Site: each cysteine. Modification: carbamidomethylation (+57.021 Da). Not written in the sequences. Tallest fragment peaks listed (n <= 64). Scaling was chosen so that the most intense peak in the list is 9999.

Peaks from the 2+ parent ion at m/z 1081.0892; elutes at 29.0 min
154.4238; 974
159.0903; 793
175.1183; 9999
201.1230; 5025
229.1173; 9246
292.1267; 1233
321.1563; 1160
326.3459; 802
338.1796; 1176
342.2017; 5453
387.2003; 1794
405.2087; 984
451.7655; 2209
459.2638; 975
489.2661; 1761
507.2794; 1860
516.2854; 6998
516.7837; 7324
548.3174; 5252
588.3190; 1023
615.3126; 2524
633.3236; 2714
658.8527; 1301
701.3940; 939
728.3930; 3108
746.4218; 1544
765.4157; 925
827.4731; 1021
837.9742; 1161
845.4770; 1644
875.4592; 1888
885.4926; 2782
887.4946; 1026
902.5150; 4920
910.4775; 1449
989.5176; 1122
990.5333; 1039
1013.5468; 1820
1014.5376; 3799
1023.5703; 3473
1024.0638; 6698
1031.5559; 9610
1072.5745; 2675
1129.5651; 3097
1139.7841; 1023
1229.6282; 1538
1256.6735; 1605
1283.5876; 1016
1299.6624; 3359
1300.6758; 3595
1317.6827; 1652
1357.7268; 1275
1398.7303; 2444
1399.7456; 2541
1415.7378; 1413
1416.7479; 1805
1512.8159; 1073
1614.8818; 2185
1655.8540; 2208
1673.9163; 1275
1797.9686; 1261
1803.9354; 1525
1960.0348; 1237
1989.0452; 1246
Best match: DLLFGSIVAVDEPTRPIYR
Confidence: secure, 99%
Modifications: none | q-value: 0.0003 | From protein: Chondroitin sulfate proteoglycan 4 (CSPG4, Q6UVK1) | Residues: 1062-1080 | Protein's organism: Homo sapiens | Measured neutral mass: 2160.164 Da | Order taken from the database: G5-S6, A9-D11, P13-R15, P16-I17
Fragment ions:
| m/z | ion |
|---|---|
| 175.12 | y1 |
| 338.18 | y2 |
| 548.32 | y4 |
| 902.52 | y7 |
| 1031.56 | y8 |
| 658.85 | y11 2+ |
| 1415.74 | y12 |
| 910.48 | y16 2+ |
| 1023.57 | y18 2+ |
| 229.12 | b2 |
| 342.20 | b3 |
| 489.27 | b4 |
| 633.32 | b6 |
| 746.42 | b7 |
| 845.48 | b8 |
| 321.16 | y2-NH3 |
| 885.49 | y7-NH3 |
| 1013.55 | y8-H2O |
| 1014.54 | y8-NH3 |
| 1129.57 | y9-NH3 |
| 1299.66 | y11-NH3 |
| 1398.73 | y12-NH3 |
| 1655.85 | y15-NH3 |
| 615.31 | b6-H2O |
| 728.39 | b7-H2O |
| 827.47 | b8-H2O |
| 201.12 | a2 |
| 1072.57 | precursor-NH3 2+ |
| 292.13 | FGS internal |
| 405.21 | LFGS internal |
| 1024.06 | y18 2+ M+1 |
| 1300.68 | y11-NH3 M+1 |
| 1399.75 | y12-NH3 M+1 |
| 1416.75 | y12 M+1 |

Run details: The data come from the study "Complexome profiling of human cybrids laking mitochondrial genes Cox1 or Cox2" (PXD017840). Species of origin: Homo sapiens. Sample conditions: run type: fraction series; strain: 143B osteosarcoma-derived cybrid; genotype: lacking mitochondrial MT-CO1 (Cox1); extract: blue-native gel slice, in-gel tryptic digest; fraction: 37. Proteolysis: trypsin. Mass spectrometer Q Exactive, fragmentation HCD.